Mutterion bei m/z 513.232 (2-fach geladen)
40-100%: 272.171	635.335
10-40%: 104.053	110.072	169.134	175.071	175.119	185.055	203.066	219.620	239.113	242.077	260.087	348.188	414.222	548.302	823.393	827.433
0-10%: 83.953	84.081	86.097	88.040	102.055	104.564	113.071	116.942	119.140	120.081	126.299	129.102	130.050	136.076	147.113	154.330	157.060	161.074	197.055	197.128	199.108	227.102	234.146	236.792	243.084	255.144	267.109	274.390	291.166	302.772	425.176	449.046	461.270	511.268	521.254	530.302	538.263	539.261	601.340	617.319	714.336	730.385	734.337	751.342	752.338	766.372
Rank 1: DSGMSSLGGSK
Est. probability: 99%
Close rivals: none
PTMs: none
Chemical formula: C39H68N12O18S
Monoisotopic mass: 1024.4495 Da
Cleavages seen: 9 of 10
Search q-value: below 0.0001
From protein: Mitochondrial import receptor subunit TOM22 homolog (mge, Q9VZL1)
Position in protein: 13-23
Peak labels: 635.34 (y7) | 175.07 (a2) | 242.08 (b3-H2O) | 823.39 (y9) | 348.19 (y4) | 185.06 (b2-H2O) | 548.30 (y6) | 104.05 (Imm-M) | 260.09 (b3) | 203.07 (b2) | 86.10 (Imm-L/I) | 766.37 (y8) | 461.27 (y5) | 88.04 (a1) | 129.10 (y1-H2O) | 617.32 (y7-H2O) | 291.17 (y3) | 84.08 (Imm-K-NH3) | 147.11 (y1) | 234.15 (y2)

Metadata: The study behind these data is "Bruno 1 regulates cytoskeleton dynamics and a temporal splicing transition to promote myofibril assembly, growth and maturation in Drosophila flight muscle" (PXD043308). Species of origin: Drosophila melanogaster. Sample details: material: flight muscle. Enzymatic digestion was performed using trypsin. Instrument = Q Exactive HF; fragmentation = HCD.